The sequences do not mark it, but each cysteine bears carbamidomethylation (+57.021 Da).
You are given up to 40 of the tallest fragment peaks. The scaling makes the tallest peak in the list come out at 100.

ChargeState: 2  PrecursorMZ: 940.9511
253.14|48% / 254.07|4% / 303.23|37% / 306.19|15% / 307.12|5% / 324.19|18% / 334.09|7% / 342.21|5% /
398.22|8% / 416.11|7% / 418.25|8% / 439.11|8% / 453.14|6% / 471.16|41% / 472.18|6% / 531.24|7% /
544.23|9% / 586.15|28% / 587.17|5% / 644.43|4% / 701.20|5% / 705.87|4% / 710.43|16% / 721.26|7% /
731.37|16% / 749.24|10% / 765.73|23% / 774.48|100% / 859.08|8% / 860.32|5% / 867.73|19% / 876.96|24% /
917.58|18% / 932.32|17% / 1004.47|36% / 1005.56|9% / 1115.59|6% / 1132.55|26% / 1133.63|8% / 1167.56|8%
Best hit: FWHDYQSGESLLDRK - 0.99
Mods: none
Intensity explained: 66%
Source protein: Zinc chaperone YciC (yciC, P94400)
Location: 141-155
Protein's organism: Bacillus subtilis
Interpreted peaks: {"y2": 303.23, "y3": 418.25, "y4": 531.24, "y5": 644.43, "y6": 731.37, "y8": 917.58, "y9": 1004.47, "y10": 1132.55, "y12++": 705.87, "y13++": 774.48, "b2": 334.09, "b3": 471.16, "b4": 586.15, "b5": 749.24, "y10-NH3": 1115.59, "b3-H2O": 453.14, "a2": 306.19, "a5": 721.26, "y14++ or b14++": 867.73, "b3 M+1": 472.18, "b4 M+1": 587.17, "y9 M+1": 1005.56, "y10 M+1": 1133.63}

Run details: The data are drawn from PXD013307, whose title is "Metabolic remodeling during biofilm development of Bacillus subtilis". Derived from Bacillus subtilis subsp. subtilis NCIB 3610 = ATCC 6051 = DSM 10. Sample details: strain: NCIB 3610; material: pellicle biofilm cells; time: 32 h. The protein sample was treated with trypsin for digestion. Fragmented using HCD. Fragment m/z values are accurate only to about 0.5.